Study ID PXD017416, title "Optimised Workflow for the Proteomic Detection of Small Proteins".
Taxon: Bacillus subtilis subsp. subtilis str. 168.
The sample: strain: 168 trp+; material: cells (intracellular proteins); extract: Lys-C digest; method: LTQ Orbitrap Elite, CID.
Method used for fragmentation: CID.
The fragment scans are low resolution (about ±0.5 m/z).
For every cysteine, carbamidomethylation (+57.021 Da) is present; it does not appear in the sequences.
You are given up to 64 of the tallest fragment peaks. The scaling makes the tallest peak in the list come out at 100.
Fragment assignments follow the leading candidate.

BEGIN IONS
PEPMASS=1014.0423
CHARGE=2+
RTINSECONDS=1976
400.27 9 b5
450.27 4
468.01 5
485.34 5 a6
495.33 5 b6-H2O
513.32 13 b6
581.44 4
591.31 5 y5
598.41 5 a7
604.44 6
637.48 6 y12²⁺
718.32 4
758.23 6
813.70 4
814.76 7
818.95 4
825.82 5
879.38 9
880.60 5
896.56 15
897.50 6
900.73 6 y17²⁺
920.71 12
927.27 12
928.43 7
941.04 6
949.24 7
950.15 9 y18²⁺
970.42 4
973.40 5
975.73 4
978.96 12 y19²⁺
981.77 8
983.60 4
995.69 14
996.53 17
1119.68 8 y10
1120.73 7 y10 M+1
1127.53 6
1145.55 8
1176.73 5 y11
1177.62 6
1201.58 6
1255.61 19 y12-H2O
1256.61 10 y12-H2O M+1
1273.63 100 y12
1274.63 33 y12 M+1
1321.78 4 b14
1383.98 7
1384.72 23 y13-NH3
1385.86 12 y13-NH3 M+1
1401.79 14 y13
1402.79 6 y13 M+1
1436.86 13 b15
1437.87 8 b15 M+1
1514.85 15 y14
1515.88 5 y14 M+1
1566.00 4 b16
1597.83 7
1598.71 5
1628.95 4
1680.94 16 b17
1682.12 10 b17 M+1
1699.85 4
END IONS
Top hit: AGVTAIIQPGGSIRDEDSIK
ID confidence: 99%
Alternative assignments: nothing close
Mods: none
Calculated monoisotopic mass: 2026.0695 Da
Error: +0.3 ppm
Share of listed intensity explained: 62%
Cleavages seen: 13 of 19
Measured neutral mass: 2026.070 Da
Order not shown by the fragments: T4-A5, G11-R14, S18-K20